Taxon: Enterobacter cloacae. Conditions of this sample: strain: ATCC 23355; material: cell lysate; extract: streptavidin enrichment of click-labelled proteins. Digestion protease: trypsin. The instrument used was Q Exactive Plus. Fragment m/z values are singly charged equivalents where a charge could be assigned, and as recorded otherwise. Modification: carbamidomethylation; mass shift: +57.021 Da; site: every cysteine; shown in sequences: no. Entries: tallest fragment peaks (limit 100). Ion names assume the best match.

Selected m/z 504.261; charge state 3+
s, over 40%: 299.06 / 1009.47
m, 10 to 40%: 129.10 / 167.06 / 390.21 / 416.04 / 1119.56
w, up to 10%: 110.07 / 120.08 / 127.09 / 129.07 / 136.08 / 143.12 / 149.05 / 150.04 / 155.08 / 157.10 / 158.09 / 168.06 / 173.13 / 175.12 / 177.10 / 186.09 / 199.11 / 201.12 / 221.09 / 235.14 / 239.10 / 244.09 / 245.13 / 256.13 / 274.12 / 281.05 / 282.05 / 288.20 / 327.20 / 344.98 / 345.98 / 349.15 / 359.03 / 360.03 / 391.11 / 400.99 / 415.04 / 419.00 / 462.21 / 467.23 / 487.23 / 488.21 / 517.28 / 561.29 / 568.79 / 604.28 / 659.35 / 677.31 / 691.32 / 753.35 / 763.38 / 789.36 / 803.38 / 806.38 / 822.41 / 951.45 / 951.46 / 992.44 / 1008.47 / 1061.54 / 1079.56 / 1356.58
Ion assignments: no assignments
Sequence: unassigned